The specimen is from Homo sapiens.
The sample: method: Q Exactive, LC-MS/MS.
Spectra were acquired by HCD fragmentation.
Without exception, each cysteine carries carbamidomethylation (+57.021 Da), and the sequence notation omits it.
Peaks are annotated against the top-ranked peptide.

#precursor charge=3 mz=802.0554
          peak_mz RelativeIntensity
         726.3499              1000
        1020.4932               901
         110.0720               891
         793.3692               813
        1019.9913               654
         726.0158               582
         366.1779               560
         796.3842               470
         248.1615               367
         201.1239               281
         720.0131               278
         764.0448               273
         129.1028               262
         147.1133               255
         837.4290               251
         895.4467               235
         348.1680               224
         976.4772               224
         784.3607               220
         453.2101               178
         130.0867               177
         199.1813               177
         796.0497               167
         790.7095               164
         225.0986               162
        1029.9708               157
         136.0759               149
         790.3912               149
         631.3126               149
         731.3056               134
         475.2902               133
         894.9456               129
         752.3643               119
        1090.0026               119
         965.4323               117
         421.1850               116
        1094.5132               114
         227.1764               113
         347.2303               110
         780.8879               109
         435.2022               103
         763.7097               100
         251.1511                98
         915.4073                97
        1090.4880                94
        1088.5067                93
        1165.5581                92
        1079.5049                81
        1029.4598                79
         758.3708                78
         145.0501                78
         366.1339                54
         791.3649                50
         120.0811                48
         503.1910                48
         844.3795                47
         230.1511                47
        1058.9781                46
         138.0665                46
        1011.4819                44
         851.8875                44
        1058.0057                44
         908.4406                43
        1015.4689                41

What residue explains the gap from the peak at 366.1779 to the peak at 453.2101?
Subtraction gives 87.0322, which matches the residue mass of serine (S) (87.0320).

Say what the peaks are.
147.1133 [y1 +K]; 248.1615 [y2 +T]; 347.2303 [y3 +V]; 475.2902 [y4 +Q]; 631.3126 [y11(2+)]; 780.8879 [y14(2+) +GIE]; 837.4290 [y15(2+) +L]; 894.9456 [y16(2+) +D]; 976.4772 [y17(2+) +Y]; 1019.9913 [y18(2+) +S]; 726.0158 [y19(3+) +H]; 763.7097 [y20(3+) +L]; 366.1779 [b3 +DLH]; 453.2101 [b4 +S]; 731.3056 [b6 +YD]; 844.3795 [b7 +L]; 965.4323 [b17(2+)]; 1029.4598 [b18(2+) +Q]; 129.1028 [y1-18]; 130.0867 [y1-17]; 230.1511 [y2-18]; 1011.4819 [y18-17(2+)]; 1079.5049 [y19-18(2+)]; 348.1680 [b3-18]; 435.2022 [b4-18]; 791.3649 [b14-18(2+)]; 201.1239 [a2]; 796.0497 [precursor-18(3+)]; 796.3842 [precursor-17(3+)]; 225.0986 [int(HS)]; 251.1511 [int(LH)]; 366.1339 [int(SYD)]; 503.1910 [int(HSYD)]; 110.0720 [imm H]; 136.0759 [imm Y]; 726.3499 [y19(3+) isotope]; 895.4467 [y16(2+) isotope]; 1020.4932 [y18(2+) isotope]

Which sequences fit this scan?
DLHSYDLGIENRDATNDQVTK [99%]